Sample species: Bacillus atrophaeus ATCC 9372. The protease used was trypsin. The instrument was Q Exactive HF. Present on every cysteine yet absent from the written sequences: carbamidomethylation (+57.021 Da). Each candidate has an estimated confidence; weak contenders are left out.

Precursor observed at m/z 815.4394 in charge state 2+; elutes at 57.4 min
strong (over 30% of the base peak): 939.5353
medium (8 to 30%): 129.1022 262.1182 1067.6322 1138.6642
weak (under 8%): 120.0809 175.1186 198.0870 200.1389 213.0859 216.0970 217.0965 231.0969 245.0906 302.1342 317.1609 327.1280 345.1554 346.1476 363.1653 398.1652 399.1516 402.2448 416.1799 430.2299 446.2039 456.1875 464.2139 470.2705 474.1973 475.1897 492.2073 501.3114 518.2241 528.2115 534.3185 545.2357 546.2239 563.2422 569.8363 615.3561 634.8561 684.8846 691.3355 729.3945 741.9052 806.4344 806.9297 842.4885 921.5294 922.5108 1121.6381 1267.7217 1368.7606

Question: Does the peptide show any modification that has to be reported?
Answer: No reportable modification.

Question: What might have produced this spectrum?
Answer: FNTEAKPLNNVNIR (99%)

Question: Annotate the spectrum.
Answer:
120.0809  F immonium
175.1186  y1
198.0870  internal-NT-H2O
200.1389  internal-AK
213.0859  internal-TE-H2O
216.0970  internal-NT
231.0969  internal-TE
245.0906  b2-NH3
262.1182  b2
302.1342  internal-TEA
345.1554  b3-H2O
363.1653  b3
402.2448  y3
416.1799  internal-NTEA
430.2299  internal-TEAK
464.2139  a4
470.2705  y8^2+
474.1973  b4-H2O
492.2073  b4
501.3114  y4
534.3185  y9^2+
545.2357  b5-H2O
546.2239  b5-NH3
563.2422  b5
569.8363  y10^2+
615.3561  y5
684.8846  y12^2+
691.3355  b6
729.3945  y6
741.9052  y13^2+
806.4344  prec-H2O^2+
806.9297  prec-NH3^2+
842.4885  y7
922.5108  y8-NH3
939.5353  y8
1067.6322  y9
1121.6381  y10-NH3
1138.6642  y10
1267.7217  y11
1368.7606  y12

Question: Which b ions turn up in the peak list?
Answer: b2, b3, b4, b5 and b6.

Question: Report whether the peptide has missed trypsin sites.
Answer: No site was missed.

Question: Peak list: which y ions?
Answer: y1, y3, y4, y5, y6, y7, y8, y9, y10, y11, y12 and y13.

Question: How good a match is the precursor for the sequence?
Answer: By calculation the m/z is 815.4390, which means an error of +0.5 ppm.